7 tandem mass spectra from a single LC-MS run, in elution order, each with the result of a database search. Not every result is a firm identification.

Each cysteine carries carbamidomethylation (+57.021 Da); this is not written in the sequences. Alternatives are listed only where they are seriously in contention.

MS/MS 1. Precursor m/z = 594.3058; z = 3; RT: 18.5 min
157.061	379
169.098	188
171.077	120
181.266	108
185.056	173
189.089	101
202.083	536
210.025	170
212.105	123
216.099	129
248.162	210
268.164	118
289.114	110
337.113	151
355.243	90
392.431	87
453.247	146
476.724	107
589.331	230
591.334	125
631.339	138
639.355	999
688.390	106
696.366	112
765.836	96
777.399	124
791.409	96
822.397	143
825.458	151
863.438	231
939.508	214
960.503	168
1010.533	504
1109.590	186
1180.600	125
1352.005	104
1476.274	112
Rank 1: SNSTNPAVANHVNNLTK (firm, 99%)
Modifications: none
Calculated monoisotopic mass: 1779.8864 Da
Explained intensity: 60%
Bond coverage: 11 of 16
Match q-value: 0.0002
Order not shown by the fragments: S1-N2, P6-A7, N13-L15, T16-K17
Fragment assignments:
169.098 internal PA
185.056 b2-NH3
202.083 b2
212.105 internal NP
216.099 internal TN
248.162 y2
268.164 internal PAV
289.114 b3
453.247 internal PAVAN
589.331 y5
639.355 y12(2+)
688.390 y6
696.366 y13(2+)
825.458 y7
939.508 y8
1010.533 y9
1109.590 y10

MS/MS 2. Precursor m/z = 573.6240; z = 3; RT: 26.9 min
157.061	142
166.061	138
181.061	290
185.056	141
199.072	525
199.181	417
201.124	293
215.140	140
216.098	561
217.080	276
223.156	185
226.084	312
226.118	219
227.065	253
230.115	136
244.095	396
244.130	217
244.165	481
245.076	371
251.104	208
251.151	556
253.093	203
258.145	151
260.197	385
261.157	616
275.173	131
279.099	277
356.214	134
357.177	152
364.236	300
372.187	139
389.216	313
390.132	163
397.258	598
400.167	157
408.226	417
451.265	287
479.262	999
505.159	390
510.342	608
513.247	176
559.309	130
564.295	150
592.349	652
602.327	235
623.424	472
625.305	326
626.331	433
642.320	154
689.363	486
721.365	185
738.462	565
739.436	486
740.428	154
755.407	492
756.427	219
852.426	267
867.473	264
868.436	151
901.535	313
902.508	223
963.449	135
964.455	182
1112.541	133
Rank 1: NELIHNNEYLAFNK (firm, 99%)
Modifications: none
Calculated monoisotopic mass: 1717.8424 Da
Explained intensity: 32%
Bond coverage: 10 of 13
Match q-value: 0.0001
Order not shown by the fragments: N1-E2, N7-E8, N13-K14
Fragment assignments:
216.098 a2
226.084 b2-H2O
227.065 b2-NH3
244.095 b2
244.130 y2-NH3
261.157 y2
357.177 b3
364.236 internal LIH
408.226 y3
479.262 y4
592.349 y5
625.305 y10(2+)
721.365 b6
755.407 y6
964.455 b8
1112.541 y9
Looks chimeric with: IIDHFLQYSNVNQK, charge 3, m/z 573.64; its peaks: y2 275.173, y3 389.216, y5 602.327, b5 626.331, y6 689.363, y7 852.426, b7 867.473

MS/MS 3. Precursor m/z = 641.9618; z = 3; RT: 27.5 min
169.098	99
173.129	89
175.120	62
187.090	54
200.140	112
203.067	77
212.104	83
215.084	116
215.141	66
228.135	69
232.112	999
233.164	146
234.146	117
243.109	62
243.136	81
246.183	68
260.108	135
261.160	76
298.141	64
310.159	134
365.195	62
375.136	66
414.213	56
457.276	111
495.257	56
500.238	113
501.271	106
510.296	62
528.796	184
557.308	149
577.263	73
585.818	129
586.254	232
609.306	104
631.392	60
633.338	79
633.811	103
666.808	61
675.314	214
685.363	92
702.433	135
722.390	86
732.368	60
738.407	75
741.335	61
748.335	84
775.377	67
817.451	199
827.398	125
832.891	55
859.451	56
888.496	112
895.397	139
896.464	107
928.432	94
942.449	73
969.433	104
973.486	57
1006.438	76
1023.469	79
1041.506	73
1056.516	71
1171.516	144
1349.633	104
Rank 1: CVDSLGGDFNHINNFSK (firm, 99%)
Modifications: only the fixed ones
Calculated monoisotopic mass: 1922.8581 Da
Explained intensity: 33%
Bond coverage: 9 of 16
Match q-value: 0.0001
Order not shown by the fragments: C1-V2, S4-L5, G6-F9, N14-F15, S16-K17
Fragment assignments:
228.135 internal LGG
232.112 a2
234.146 y2
260.108 b2
365.195 internal NHI
375.136 b3
495.257 y4
609.306 y5
666.808 y12-NH3(2+)
675.314 y12(2+)
722.390 y6
775.377 y14(2+)
832.891 y15(2+)
859.451 y7
973.486 y8
1349.633 y12

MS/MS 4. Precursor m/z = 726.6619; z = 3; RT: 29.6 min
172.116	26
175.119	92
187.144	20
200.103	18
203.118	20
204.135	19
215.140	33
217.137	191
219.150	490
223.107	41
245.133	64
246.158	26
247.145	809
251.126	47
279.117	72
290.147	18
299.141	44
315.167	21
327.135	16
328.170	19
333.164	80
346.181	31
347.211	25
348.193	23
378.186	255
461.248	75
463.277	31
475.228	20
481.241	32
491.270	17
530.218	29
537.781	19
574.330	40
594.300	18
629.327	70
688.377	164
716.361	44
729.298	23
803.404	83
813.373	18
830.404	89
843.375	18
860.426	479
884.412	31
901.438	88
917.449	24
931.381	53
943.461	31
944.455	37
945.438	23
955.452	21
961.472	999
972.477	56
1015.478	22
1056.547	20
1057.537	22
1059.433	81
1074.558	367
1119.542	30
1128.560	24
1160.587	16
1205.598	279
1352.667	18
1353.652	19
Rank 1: NENHFSMAQFAANSPIEDR (good, 90%)
Modifications: none
Calculated monoisotopic mass: 2176.9596 Da
Explained intensity: 13%
Bond coverage: 10 of 18
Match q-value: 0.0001
Order not shown by the fragments: N1-S6, M7-A8, P15-E17
Fragment assignments:
175.119 y1
290.147 y2
315.167 y5(2+)
530.218 b9(2+)
629.327 y5
716.361 y6
729.298 b6
813.373 y7-NH3
830.404 y7
884.412 y8-NH3
901.438 y8
931.381 b8
955.452 y9-NH3
972.477 y9
1059.433 b9
1119.542 y10

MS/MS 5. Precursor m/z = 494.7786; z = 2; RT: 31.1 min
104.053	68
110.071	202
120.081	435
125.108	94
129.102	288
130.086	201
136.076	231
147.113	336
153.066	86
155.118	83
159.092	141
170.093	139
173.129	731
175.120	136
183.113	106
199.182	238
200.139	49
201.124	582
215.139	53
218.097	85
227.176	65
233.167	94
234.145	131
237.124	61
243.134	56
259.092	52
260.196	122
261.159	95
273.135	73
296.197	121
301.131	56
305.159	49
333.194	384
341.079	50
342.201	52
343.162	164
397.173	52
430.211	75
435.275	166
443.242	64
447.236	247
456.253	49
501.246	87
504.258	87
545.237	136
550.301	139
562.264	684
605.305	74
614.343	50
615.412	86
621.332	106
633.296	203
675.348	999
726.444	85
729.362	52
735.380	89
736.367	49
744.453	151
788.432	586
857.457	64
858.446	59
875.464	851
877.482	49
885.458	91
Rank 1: LSIIDNWK (firm, 99%)
Modifications: none
Calculated monoisotopic mass: 987.5389 Da
Explained intensity: 64%
Bond coverage: 7 of 7
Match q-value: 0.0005
Order not shown by the fragments: none
Fragment assignments:
129.102 y1-H2O
130.086 y1-NH3
147.113 y1
159.092 imm. W
173.129 a2
183.113 b2-H2O
199.182 internal II-CO
201.124 b2
227.176 internal II
273.135 internal NW-CO
296.197 b3-H2O
301.131 internal NW
333.194 y2
342.201 internal IID
343.162 internal IDN
430.211 y3-NH3
447.236 y3
545.237 y4-NH3
562.264 y4
675.348 y5
788.432 y6
857.457 y7-H2O
858.446 y7-NH3
875.464 y7

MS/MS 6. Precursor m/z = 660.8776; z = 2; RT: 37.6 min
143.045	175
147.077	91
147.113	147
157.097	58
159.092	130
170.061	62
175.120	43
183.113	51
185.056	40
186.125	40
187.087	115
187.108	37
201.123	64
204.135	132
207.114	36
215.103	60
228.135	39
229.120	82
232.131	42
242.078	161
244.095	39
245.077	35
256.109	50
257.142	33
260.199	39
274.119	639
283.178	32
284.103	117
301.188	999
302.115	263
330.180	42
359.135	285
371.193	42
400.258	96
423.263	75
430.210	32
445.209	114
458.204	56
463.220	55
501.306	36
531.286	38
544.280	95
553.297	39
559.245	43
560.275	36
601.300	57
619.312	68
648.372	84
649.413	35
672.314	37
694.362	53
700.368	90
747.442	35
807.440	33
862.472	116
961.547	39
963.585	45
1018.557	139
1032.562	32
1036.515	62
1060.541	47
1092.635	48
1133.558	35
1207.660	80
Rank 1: IDESNLLIYLK (good, 90%)
Modifications: none
Calculated monoisotopic mass: 1319.7337 Da
Explained intensity: 11%
Bond coverage: 8 of 10
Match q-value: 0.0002
Order not shown by the fragments: S4-N5
Fragment assignments:
147.113 y1
201.123 a2
229.120 b2
260.199 y2
423.263 y3
559.245 b5
672.314 b6
963.585 y8
1092.635 y9
1207.660 y10
Looks chimeric with: DWGVDVFTVPGK, charge 2, m/z 660.34; its peaks: y2 204.135, y3 301.188, b2 302.115, b3 359.135, y4 400.258, b4 458.204, y5 501.306, y6 648.372, y7 747.442, y8 862.472, y10 1018.557

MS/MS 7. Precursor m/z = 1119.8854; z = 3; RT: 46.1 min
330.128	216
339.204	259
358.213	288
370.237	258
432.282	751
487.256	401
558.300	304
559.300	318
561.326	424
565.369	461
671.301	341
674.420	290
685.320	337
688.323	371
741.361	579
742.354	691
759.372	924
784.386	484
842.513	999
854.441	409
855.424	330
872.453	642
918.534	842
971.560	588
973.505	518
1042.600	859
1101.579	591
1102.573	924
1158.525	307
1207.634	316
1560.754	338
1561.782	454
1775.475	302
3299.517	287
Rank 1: IDVDQNVMNEQLNQNWCTLAEPIQIIMK (tentative, 60%)
Fragment assignments:
339.204 internal PIQ
565.369 internal PIQII
685.320 b6
784.386 b7
842.513 y7
971.560 y8
1042.600 y9
1158.525 b10

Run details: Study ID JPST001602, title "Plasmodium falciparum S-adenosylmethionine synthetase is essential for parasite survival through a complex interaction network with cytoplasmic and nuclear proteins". Recorded for this sample: organism: Plasmodium falciparum; strain: NF54; extract: streptavidin pull-down of biotinylated proteins; method: nanoLC-MS/MS Orbitrap Exploris 480 DDA positive mode. Digestion enzyme: trypsin. Fragmentation by HCD.